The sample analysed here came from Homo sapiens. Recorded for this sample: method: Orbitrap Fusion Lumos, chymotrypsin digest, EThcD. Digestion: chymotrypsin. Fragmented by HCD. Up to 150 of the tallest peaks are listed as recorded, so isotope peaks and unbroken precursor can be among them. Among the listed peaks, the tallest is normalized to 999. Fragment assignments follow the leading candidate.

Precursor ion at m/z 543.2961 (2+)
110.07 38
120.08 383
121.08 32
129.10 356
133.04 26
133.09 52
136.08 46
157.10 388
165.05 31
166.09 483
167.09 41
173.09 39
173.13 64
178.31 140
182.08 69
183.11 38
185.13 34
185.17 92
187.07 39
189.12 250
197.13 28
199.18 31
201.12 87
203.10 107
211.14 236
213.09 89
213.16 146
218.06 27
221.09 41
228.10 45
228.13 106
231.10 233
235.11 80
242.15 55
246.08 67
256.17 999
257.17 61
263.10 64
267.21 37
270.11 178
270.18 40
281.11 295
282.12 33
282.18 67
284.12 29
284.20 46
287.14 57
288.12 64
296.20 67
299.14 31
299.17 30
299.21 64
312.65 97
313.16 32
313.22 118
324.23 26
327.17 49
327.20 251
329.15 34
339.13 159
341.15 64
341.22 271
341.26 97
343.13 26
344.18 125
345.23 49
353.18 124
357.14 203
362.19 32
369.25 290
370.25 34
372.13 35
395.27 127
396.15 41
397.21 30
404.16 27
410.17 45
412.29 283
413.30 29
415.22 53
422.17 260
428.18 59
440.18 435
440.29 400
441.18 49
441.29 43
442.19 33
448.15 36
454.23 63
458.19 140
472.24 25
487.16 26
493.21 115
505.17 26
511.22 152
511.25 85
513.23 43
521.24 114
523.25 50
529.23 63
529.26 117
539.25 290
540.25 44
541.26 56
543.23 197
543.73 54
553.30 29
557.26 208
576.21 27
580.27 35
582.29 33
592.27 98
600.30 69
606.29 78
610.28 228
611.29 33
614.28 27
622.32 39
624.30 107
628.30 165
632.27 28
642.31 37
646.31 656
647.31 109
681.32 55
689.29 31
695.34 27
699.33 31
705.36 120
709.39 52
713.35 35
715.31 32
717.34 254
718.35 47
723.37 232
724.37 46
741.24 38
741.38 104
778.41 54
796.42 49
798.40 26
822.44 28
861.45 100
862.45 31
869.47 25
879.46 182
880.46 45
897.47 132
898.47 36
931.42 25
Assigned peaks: 129.10 is a2, 157.10 is b2, 189.12 is y2, 256.17 is b3, 257.17 is b3 iso1, 270.11 is int. PDG, 282.18 is int. LAP, 284.12 is int. APD, 284.20 is int. VLA, 341.15 is int. APDG, 341.26 is a4, 357.14 is int. PDGS, 369.25 is b4, 370.25 is b4 iso1, 397.21 is int. LAPD, 412.29 is a5, 413.30 is a5 iso1, 440.29 is b5, 441.29 is b5 iso1, 458.19 is int. PDGST, 557.26 is int. PDGSTV, 628.30 is y7-H2O, 646.31 is y7, 647.31 is y7 iso1, 699.33 is y8-H2O, 709.39 is b8, 717.34 is y8, 718.35 is y8 iso1, 778.41 is b9-H2O, 796.42 is b9, 869.47 is a10, 879.46 is b10-H2O, 880.46 is b10-H2O iso1, 897.47 is b10, 898.47 is b10 iso1
Assignment: GVVLAPDGSTVA
Probability correct: 0.99
Could also be: nothing close
Modified residues: none | Formula: C47H80N12O17 | Bond coverage: 7 of 11 | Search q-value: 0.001 | Taxon: Homo sapiens | Cleavage: one end was not made by the enzyme